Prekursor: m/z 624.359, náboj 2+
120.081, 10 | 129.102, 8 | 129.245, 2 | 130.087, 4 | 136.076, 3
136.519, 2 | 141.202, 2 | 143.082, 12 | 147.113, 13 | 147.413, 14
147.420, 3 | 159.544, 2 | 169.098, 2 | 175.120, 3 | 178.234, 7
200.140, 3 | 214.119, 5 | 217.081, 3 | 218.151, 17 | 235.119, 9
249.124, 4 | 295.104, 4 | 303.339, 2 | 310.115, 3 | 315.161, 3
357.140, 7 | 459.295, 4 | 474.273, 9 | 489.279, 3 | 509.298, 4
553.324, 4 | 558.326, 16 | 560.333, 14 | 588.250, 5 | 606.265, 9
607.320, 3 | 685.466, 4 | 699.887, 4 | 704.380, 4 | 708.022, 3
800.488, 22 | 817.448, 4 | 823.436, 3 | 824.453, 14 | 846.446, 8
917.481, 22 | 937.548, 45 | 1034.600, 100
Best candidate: AAAPHDLLGALAK (0.99)
Mods: none
Chemical formula: C56H94N16O16
Bonds covered: 10 of 12
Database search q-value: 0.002
From protein: Pseudouridylate synthase 7 homolog (LOC113495350, A0A7E5VNC8)
Residues: 439-451
Precursor neutral mass: 1246.703 Da
Termini: one end was not made by the enzyme
Fragment annotation:
120.081, 10 none | 129.102, 8 y1-H2O | 129.245, 2 none | 130.087, 4 y1-NH3 | 136.076, 3 none
136.519, 2 none | 141.202, 2 none | 143.082, 12 b2 | 147.113, 13 y1 | 147.413, 14 none
147.420, 3 none | 159.544, 2 none | 169.098, 2 AP internal | 175.120, 3 none | 178.234, 7 none
200.140, 3 y2-H2O | 214.119, 5 b3 | 217.081, 3 none | 218.151, 17 y2 | 235.119, 9 PH internal
249.124, 4 none | 295.104, 4 none | 303.339, 2 none | 310.115, 3 none | 315.161, 3 none
357.140, 7 none | 459.295, 4 y5 | 474.273, 9 none | 489.279, 3 none | 509.298, 4 none
553.324, 4 y11^2 | 558.326, 16 none | 560.333, 14 none | 588.250, 5 none | 606.265, 9 none
607.320, 3 none | 685.466, 4 y7 | 699.887, 4 none | 704.380, 4 none | 708.022, 3 none
800.488, 22 y8 | 817.448, 4 none | 823.436, 3 none | 824.453, 14 none | 846.446, 8 b9
917.481, 22 b10 | 937.548, 45 y9 | 1034.600, 100 y10

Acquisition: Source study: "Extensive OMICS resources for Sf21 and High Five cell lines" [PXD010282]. Organisms in this study: Spodoptera frugiperda and Trichoplusia ni. The sample: strain: High Five; material: cells; extract: tryptic peptides, high pH reversed-phase prefractionated; method: MaxQuant Andromeda peak list, HCD FTMS. Digestion protease: trypsin. Note that fragments of known charge are reported as if singly charged.